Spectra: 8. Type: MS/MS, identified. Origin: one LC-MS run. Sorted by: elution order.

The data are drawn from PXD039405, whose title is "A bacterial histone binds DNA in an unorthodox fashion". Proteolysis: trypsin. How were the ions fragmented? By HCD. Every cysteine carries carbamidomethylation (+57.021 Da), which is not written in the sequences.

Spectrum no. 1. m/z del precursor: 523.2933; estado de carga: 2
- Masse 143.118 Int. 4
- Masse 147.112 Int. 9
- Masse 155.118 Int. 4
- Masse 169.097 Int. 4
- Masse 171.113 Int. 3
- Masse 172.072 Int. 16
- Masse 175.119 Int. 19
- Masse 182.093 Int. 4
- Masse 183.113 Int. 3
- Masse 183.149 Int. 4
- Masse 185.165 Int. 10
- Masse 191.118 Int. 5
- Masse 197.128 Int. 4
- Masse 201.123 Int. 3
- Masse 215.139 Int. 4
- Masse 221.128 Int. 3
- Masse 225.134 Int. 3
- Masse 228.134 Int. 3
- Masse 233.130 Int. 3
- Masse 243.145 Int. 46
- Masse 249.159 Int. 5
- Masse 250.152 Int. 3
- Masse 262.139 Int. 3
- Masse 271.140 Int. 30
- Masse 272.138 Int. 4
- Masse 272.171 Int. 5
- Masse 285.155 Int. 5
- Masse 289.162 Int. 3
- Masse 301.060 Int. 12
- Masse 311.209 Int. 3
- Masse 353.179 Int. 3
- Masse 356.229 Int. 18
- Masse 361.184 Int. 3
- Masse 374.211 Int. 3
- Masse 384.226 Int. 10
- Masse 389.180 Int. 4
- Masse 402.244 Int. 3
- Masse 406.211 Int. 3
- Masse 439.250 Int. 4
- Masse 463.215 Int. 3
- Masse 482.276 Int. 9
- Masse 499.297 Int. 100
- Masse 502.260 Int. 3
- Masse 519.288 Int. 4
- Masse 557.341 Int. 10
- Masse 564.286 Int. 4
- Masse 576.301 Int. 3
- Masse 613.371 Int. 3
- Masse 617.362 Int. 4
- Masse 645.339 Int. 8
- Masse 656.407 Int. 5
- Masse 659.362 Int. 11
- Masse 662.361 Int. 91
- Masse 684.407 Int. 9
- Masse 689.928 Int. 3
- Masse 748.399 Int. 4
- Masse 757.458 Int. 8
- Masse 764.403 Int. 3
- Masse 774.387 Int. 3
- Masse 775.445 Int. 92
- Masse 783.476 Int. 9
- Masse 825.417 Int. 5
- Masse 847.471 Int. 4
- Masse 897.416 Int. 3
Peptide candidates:
* GGGVLYPINR, probability 99%
Modifications: none | Monoisotopic mass: 1044.5716 Da | Backbone bonds with an ion: 7 of 9 | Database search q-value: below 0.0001 | Order not shown by the fragments: none
Assignments:
* 172.072 = b3+
* 175.119 = y1+
* 228.134 = int. IN
* 243.145 = a4+
* 271.140 = b4+
* 272.138 = y2-NH3+
* 289.162 = y2+
* 356.229 = a5+
* 384.226 = b5+
* 402.244 = y3+
* 482.276 = y4-NH3+
* 499.297 = y4+
* 645.339 = y5-NH3+
* 662.361 = y5+
* 775.445 = y6+

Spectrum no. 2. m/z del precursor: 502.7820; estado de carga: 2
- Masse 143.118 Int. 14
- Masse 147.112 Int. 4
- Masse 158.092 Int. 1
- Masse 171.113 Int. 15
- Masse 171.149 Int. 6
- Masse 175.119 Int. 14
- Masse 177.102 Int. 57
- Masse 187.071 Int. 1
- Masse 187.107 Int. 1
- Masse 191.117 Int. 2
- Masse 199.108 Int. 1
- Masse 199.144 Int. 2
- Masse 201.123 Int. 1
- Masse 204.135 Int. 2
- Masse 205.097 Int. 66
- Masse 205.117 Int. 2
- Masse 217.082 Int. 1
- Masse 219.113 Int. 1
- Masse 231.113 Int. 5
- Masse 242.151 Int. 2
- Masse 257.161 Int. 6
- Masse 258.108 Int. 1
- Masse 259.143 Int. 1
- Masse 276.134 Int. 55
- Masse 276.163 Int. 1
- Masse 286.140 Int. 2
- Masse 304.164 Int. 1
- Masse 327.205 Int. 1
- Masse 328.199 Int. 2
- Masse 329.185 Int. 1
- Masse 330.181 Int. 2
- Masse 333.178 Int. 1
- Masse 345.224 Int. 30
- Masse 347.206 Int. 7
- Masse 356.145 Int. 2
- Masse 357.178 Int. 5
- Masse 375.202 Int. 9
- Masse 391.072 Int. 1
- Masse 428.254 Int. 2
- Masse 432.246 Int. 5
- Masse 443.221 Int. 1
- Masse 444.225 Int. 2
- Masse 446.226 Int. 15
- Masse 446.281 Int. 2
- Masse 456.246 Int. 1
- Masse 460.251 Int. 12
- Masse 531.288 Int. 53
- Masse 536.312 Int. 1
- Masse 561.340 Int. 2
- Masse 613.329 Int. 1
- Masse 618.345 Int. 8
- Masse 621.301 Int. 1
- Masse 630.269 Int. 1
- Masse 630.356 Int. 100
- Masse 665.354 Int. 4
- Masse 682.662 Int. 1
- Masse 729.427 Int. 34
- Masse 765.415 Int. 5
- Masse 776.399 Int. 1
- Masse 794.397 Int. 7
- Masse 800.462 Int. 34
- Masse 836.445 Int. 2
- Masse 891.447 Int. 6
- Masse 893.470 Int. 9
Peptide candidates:
* GFAVVADAVR, probability 99%
Modifications: none | Monoisotopic mass: 1003.5451 Da | Backbone bonds with an ion: 7 of 9 | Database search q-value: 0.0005 | Order not shown by the fragments: G1-F2, A8-V9
Assignments:
* 143.118 = int. AV-CO
* 158.092 = y1-NH3+
* 171.113 = int. AV
* 171.149 = int. VV-CO
* 175.119 = y1+
* 177.102 = a2+
* 187.071 = int. AD
* 191.117 = int. FA-CO
* 199.144 = int. VV
* 205.097 = b2+
* 219.113 = int. FA
* 257.161 = y2-NH3+
* 258.108 = int. ADA
* 276.134 = b3+
* 286.140 = int. VAD
* 328.199 = y3-NH3+
* 345.224 = y3+
* 347.206 = a4+
* 357.178 = int. VADA
* 375.202 = b4+
* 443.221 = y4-NH3+
* 460.251 = y4+
* 531.288 = y5+
* 613.329 = y6-NH3+
* 630.356 = y6+
* 729.427 = y7+
* 800.462 = y8+

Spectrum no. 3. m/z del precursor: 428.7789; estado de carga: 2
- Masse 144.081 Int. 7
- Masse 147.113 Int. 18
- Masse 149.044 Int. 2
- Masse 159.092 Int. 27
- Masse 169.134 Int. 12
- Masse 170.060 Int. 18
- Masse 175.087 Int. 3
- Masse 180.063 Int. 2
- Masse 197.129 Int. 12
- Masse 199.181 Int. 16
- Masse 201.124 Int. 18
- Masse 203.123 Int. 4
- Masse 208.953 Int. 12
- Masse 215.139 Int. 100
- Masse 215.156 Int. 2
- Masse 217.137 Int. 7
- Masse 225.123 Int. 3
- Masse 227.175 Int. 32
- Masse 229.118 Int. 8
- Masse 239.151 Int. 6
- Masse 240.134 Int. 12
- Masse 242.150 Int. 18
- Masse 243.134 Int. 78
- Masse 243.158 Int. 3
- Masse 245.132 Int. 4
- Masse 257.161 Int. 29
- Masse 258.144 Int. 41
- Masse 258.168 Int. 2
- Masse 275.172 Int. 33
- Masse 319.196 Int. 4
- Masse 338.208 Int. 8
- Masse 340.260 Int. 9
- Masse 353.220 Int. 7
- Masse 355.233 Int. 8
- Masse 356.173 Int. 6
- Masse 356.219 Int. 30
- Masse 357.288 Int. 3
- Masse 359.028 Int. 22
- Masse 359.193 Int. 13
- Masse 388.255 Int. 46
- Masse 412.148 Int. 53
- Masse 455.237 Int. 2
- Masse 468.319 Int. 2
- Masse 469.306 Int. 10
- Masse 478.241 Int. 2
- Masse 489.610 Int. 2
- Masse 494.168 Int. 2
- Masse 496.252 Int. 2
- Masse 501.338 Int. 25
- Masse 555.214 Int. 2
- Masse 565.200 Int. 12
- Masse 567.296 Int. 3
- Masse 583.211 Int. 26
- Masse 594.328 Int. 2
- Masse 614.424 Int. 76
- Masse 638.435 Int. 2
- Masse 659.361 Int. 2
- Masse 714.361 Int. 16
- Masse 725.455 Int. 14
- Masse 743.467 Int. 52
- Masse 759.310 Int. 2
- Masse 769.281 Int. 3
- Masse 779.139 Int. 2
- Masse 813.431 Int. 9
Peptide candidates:
* IELLLQK, probability 98%
Modifications: none | Monoisotopic mass: 855.5430 Da | Backbone bonds with an ion: 6 of 6 | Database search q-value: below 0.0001 | Order not shown by the fragments: none
Assignments:
* 147.113 = y1+
* 199.181 = int. LL-CO
* 215.139 = a2+
* 225.123 = b2-H2O+
* 227.175 = int. LL
* 242.150 = int. LQ
* 243.134 = b2+
* 257.161 = y2-H2O+
* 258.144 = y2-NH3+
* 275.172 = y2+
* 338.208 = b3-H2O+
* 340.260 = int. LLL
* 355.233 = int. LLQ
* 356.219 = b3+
* 388.255 = y3+
* 468.319 = int. LLLQ
* 469.306 = b4+
* 501.338 = y4+
* 614.424 = y5+
* 725.455 = y6-H2O+
* 743.467 = y6+
Probably co-isolated: VELMVFAHPDK, 3+, precursor 429.23. Ions: b2+ 229.118, y3+ 359.193, y4+ 496.252, y6+ 714.361, y7+ 813.431

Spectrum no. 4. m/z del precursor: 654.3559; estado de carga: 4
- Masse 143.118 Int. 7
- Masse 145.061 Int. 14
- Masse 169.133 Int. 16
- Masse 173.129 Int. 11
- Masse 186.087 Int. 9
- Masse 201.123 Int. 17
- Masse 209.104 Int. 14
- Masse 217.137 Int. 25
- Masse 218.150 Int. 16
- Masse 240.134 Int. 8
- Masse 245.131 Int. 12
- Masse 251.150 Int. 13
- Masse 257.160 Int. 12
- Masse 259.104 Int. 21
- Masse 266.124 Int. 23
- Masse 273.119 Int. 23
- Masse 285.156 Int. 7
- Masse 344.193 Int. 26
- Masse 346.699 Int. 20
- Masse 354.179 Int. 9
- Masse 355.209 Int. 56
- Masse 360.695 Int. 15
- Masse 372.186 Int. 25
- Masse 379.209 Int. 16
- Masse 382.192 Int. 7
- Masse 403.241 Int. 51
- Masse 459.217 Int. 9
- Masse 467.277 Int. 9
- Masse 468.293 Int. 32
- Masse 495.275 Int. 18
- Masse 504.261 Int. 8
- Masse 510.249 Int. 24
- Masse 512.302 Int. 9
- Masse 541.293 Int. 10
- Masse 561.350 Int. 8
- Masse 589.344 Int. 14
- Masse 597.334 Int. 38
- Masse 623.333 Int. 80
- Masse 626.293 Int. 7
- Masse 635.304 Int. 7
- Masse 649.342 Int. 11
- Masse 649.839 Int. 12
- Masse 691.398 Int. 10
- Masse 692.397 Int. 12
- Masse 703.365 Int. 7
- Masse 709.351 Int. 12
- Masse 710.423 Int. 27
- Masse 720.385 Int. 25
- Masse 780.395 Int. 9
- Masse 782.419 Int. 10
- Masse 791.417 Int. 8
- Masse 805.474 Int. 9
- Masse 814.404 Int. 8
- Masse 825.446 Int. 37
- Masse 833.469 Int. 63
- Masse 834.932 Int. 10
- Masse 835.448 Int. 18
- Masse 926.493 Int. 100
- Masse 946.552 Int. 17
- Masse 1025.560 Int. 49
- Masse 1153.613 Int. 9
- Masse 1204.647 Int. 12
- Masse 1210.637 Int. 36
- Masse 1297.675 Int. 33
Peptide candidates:
* IMIHQPLLSGGGLSGQVTDIEIHAK, probability 99%
Modifications: none | Monoisotopic mass: 2613.3949 Da | Backbone bonds with an ion: 19 of 24 | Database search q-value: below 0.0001 | Order not shown by the fragments: I1-M2, I3-H4, A24-K25
Assignments:
* 145.061 = int. SG
* 186.087 = int. GQ
* 201.123 = y2-NH3+
* 209.104 = int. HA
* 217.137 = a2+
* 218.150 = y2+
* 245.131 = b2+
* 251.150 = int. IH
* 259.104 = int. SGGG
* 266.124 = int. HQ
* 273.119 = int. SGQ
* 285.156 = int. GQV
* 355.209 = y3+
* 360.695 = b6++
* 372.186 = int. SGQV
* 379.209 = int. IHQ
* 382.192 = int. MIH
* 467.277 = a4+
* 468.293 = y4+
* 495.275 = b4+
* 510.249 = int. MIHQ
* 597.334 = y5+
* 623.333 = b5+
* 649.342 = y12++
* 649.839 = y12++ iso1
* 703.365 = b6-NH3+
* 710.423 = y6+
* 720.385 = b6+
* 791.417 = y16++
* 805.474 = a7+
* 825.446 = y7+
* 833.469 = b7+
* 834.932 = y17++
* 926.493 = y8+
* 946.552 = b8+
* 1025.560 = y9+
* 1153.613 = y10+
* 1204.647 = b12+
* 1210.637 = y11+
* 1297.675 = y12+

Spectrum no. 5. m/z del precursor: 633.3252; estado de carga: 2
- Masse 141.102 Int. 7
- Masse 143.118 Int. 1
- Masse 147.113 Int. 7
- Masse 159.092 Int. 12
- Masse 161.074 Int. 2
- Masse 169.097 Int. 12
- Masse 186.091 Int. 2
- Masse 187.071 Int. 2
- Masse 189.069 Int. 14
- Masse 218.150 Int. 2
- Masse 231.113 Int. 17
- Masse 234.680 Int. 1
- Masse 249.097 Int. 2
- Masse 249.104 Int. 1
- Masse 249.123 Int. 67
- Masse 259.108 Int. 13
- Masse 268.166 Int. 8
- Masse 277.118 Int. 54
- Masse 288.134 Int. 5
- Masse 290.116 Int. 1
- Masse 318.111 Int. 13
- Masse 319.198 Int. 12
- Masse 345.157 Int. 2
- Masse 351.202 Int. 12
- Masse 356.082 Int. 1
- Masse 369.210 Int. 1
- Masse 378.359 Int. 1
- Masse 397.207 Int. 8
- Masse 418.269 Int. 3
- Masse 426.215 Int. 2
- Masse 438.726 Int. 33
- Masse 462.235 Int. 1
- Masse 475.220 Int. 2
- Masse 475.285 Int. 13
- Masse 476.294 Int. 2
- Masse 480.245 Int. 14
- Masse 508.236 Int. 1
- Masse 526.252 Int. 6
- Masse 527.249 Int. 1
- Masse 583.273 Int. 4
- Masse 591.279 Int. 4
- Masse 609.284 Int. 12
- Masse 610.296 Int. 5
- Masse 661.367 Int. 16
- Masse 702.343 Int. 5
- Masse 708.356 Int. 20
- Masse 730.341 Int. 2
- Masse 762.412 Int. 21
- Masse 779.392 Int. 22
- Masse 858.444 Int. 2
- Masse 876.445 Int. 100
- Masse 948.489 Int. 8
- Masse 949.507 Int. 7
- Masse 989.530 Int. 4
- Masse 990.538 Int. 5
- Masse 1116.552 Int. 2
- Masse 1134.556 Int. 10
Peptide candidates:
* EFIPAVEEGFK, probability 99%
Modifications: none | Monoisotopic mass: 1264.6340 Da | Backbone bonds with an ion: 8 of 10 | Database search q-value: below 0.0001 | Order not shown by the fragments: E1-F2, G9-F10
Assignments:
* 141.102 = int. PA-CO
* 147.113 = y1+
* 169.097 = int. PA
* 187.071 = int. EG
* 249.123 = a2+
* 259.108 = b2-H2O+
* 268.166 = int. PAV
* 277.118 = b2+
* 351.202 = y3+
* 397.207 = int. PAVE
* 438.726 = y8++
* 462.235 = y4-H2O+
* 480.245 = y4+
* 526.252 = int. PAVEE
* 583.273 = int. PAVEEG
* 591.279 = y5-H2O+
* 609.284 = y5+
* 708.356 = y6+
* 779.392 = y7+
* 876.445 = y8+
* 989.530 = y9+
* 990.538 = y9+ iso1
Probably co-isolated: MGEWTWGVTAK, 2+, precursor 633.31. Ions: b2+ 189.069, y2+ 218.150, b3+ 318.111, y3+ 319.198, y4+ 418.269, y5+ 475.285, y6+ 661.367, y7+ 762.412, y8+ 948.489, y10+ 1134.556

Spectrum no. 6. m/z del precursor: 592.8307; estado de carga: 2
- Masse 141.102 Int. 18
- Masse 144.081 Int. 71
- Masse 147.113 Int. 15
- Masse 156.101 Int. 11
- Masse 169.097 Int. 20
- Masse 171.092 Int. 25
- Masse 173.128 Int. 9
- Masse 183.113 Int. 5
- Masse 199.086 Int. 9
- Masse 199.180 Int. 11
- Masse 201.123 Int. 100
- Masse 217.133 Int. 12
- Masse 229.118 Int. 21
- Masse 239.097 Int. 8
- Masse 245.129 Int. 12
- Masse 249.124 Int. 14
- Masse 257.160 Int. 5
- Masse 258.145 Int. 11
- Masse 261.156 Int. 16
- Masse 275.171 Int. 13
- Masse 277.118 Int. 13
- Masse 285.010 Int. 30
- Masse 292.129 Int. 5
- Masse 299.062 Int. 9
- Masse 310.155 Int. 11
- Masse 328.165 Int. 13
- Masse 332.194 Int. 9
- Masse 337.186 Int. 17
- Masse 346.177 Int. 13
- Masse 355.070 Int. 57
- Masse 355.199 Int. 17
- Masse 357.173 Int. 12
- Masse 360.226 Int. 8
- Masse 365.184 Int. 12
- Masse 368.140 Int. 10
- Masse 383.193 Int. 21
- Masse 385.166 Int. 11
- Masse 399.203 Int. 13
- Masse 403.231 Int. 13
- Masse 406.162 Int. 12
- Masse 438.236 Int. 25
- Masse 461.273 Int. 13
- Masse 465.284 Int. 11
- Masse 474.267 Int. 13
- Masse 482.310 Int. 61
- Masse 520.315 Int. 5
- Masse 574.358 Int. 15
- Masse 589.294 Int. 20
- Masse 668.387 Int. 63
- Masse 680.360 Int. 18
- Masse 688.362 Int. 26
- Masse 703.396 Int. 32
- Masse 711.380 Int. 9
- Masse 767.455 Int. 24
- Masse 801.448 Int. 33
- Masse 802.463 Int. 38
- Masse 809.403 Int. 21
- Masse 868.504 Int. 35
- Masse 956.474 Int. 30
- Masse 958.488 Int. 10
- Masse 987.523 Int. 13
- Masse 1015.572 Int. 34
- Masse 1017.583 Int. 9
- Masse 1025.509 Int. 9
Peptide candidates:
* (-17.03)-QATVVELTVGGK, probability 90%
Modifications: cyclisation to pyroglutamate on the N-terminus | Monoisotopic mass: 1183.6449 Da | Backbone bonds with an ion: 7 of 11 | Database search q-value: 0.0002 | Order not shown by the fragments: Q1-V4
Assignments:
* 147.113 = y1+
* 261.156 = y3+
* 355.199 = a4+
* 360.226 = y4+
* 365.184 = b4-H2O+
* 383.193 = b4+
* 461.273 = y5+
* 574.358 = y6+
* 703.396 = y7+
* 802.463 = y8+
Probably co-isolated: DIFEEIYQK, 2+, precursor 592.80. Ions: b2+ 229.118, y2+ 275.171, y3+ 438.236, y5+ 680.360, y6+ 809.403, y7+ 956.474

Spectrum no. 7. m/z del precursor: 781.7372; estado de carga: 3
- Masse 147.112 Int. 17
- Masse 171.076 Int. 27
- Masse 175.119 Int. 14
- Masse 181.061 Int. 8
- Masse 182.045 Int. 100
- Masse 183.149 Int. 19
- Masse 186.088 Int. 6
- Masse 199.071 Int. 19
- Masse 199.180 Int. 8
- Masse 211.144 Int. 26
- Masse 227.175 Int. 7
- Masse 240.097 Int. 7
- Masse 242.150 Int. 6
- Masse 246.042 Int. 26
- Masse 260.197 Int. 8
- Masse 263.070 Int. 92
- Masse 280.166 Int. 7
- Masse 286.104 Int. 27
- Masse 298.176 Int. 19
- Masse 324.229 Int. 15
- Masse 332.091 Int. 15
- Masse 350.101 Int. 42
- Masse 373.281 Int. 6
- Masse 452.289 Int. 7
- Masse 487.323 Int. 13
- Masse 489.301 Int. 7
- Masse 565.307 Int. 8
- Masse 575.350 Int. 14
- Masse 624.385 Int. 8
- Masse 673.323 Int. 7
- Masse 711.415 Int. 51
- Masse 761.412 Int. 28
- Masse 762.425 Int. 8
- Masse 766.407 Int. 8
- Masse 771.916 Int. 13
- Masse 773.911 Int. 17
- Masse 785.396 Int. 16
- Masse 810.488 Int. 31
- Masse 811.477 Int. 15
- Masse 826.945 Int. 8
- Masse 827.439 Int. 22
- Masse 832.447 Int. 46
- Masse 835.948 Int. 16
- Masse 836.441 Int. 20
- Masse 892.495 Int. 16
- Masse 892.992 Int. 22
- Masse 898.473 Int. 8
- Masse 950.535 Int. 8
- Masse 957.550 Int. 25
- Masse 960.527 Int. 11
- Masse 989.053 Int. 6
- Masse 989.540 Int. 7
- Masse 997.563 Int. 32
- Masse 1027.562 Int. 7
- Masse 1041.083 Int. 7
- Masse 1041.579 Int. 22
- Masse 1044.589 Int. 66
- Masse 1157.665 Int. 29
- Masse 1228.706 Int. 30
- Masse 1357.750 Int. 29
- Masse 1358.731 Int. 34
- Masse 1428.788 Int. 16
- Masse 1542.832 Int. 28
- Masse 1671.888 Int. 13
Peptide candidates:
* DM(+15.99)SPLLQNAEALSFVSHNLLK, probability 99%
Modifications: oxidation on M2 | Monoisotopic mass: 2342.1940 Da | Backbone bonds with an ion: 18 of 20 | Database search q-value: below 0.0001 | Order not shown by the fragments: D1-M2, P4-L5
Assignments:
* 147.112 = y1+
* 183.149 = int. PL-CO
* 186.088 = int. NA
* 199.071 = b2-CH4SO+
* 199.180 = int. LL-CO
* 211.144 = int. PL
* 227.175 = int. LL
* 242.150 = int. LQ
* 260.197 = y2+
* 263.070 = b2+
* 280.166 = int. SPL-H2O
* 286.104 = b3-CH4SO+
* 298.176 = int. SPL
* 324.229 = int. PLL
* 332.091 = b3-H2O+
* 350.101 = b3+
* 373.281 = y3+
* 452.289 = int. PLLQ
* 487.323 = y4+
* 624.385 = y5+
* 673.323 = b6+
* 711.415 = y6+
* 771.916 = y14++
* 810.488 = y7+
* 826.945 = y15-H2O++
* 827.439 = y15-NH3++
* 835.948 = y15++
* 892.495 = y16++
* 892.992 = y16++ iso1
* 957.550 = y8+
* 989.053 = y18-NH3++
* 997.563 = y18++
* 1027.562 = y9-NH3+
* 1041.083 = y19++
* 1044.589 = y9+
* 1157.665 = y10+
* 1228.706 = y11+
* 1357.750 = y12+
* 1428.788 = y13+
* 1542.832 = y14+

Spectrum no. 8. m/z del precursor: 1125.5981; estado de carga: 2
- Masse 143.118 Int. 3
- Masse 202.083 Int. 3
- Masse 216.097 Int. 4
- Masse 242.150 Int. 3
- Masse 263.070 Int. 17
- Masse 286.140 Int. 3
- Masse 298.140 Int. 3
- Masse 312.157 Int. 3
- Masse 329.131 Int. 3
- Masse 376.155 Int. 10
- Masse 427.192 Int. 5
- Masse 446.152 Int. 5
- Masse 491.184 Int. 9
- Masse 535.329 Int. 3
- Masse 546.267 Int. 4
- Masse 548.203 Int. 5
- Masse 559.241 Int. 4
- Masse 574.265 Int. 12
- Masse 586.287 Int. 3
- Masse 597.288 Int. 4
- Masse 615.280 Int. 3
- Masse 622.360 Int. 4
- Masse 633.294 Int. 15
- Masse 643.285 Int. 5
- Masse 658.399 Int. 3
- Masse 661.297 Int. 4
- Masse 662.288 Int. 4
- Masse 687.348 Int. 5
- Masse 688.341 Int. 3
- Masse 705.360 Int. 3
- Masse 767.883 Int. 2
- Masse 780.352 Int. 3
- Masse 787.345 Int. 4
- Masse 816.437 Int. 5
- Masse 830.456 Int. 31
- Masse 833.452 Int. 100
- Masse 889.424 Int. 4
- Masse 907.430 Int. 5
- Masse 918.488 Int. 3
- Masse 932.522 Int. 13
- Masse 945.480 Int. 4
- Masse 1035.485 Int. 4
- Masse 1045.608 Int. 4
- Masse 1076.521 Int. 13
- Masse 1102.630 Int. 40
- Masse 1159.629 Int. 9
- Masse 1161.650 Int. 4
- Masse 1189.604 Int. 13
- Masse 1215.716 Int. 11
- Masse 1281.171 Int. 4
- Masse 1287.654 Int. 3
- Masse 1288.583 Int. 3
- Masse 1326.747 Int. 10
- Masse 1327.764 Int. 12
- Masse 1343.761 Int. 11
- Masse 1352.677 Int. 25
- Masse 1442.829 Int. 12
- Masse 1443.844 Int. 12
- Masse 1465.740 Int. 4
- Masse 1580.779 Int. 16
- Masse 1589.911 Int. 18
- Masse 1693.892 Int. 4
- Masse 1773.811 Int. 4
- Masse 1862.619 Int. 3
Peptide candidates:
* M(+15.99)DLDGIFVQIGLVPNSQFLK, probability 99%
Modifications: oxidation on M1 | Monoisotopic mass: 2249.1766 Da | Backbone bonds with an ion: 14 of 19 | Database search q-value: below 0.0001 | Order not shown by the fragments: M1-D2, P14-N15, Q17-K20
Assignments:
* 216.097 = int. SQ
* 242.150 = int. QI
* 263.070 = b2+
* 286.140 = int. LDG
* 312.157 = b3-CH4SO+
* 376.155 = b3+
* 427.192 = int. PNSQ
* 491.184 = b4+
* 535.329 = y4+
* 548.203 = b5+
* 574.265 = int. PNSQF
* 597.288 = b6-CH4SO+
* 622.360 = y5+
* 633.294 = a6+
* 643.285 = b6-H2O+
* 661.297 = b6+
* 687.348 = int. PNSQFL
* 816.437 = y7-NH3+
* 833.452 = y7+
* 889.424 = b8-H2O+
* 907.430 = b8+
* 932.522 = y8+
* 1035.485 = b9+
* 1045.608 = y9+
* 1102.630 = y10+
* 1215.716 = y11+
* 1326.747 = y12-NH3+
* 1343.761 = y12+
* 1442.829 = y13+
* 1443.844 = y13+ iso1
* 1589.911 = y14+
Probably co-isolated: NSDELLDIYIMDPASVMVAR, 2+, precursor 1126.55. Ions: b2+ 202.083, b4+ 446.152, b5+ 559.241, b7+ 787.345, y8+ 830.456, y9+ 945.480, y10+ 1076.521, y11+ 1189.604, y12+ 1352.677, y14+ 1580.779